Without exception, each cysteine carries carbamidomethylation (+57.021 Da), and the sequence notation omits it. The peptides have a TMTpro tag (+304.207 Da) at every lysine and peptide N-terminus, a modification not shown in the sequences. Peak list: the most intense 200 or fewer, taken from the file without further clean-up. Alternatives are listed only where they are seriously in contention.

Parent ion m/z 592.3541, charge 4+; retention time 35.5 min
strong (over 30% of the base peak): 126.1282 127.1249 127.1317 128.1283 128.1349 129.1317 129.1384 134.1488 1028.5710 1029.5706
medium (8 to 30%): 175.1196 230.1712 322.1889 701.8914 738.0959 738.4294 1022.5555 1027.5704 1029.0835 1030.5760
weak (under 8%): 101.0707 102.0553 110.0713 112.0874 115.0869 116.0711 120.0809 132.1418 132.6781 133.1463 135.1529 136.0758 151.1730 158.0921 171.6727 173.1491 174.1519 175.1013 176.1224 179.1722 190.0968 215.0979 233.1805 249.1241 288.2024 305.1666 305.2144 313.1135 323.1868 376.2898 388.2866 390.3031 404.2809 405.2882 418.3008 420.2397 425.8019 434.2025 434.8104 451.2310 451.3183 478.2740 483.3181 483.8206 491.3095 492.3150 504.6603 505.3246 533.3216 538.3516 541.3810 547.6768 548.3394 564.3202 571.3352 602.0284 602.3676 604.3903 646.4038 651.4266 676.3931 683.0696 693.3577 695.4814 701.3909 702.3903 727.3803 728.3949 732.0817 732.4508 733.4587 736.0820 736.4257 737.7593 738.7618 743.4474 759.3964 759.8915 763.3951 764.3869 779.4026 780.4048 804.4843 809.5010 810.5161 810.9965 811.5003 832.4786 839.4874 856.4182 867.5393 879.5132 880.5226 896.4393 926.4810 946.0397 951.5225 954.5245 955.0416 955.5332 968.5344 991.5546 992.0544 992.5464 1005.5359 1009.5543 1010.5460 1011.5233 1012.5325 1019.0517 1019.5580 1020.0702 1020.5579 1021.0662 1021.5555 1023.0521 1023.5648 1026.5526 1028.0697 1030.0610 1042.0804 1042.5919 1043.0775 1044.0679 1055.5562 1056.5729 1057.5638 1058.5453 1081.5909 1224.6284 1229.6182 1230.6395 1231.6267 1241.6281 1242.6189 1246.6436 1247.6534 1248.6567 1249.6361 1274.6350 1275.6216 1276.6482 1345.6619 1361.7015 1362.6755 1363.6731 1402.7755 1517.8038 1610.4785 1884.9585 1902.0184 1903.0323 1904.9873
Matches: {"LKNNKEYLEFR": "90%"}
PTMs: only the fixed ones | Calculated monoisotopic mass: 2365.3940 Da | Error: -2.8 ppm | Taxon: Mus musculus | Measured neutral mass: 2365.387 Da
Peak assignments: 102.0553 [imm. E], 112.0874 [imm. R-NH3], 120.0809 [imm. F], 126.1282 [reporter], 127.1249 [reporter], 127.1317 [reporter], 128.1283 [reporter], 128.1349 [reporter], 129.1317 [reporter], 129.1384 [reporter], 132.1418 [reporter], 133.1463 [reporter], 134.1488 [reporter], 135.1529 [reporter], 136.0758 [imm. Y], 158.0921 [y1-NH3], 175.1196 [y1], 176.1224 [y1 iso1], 305.1666 [y2-NH3], 305.2144 [intact tag], 322.1889 [y2], 390.3031 [a1], 418.3008 [b1], 425.8019 [b2^2+], 434.2025 [y3-NH3], 451.2310 [y3], 564.3202 [y4], 701.8914 [y8^2+], 702.3903 [y8^2+ iso1], 727.3803 [y5], 856.4182 [y6], 1402.7755 [y8]

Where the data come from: The sample was taken from Mus musculus. Experimental condition: material: medial prefrontal cortex. Proteins were subjected to digestion with trypsin. Instrument for these spectra: Orbitrap Fusion Lumos.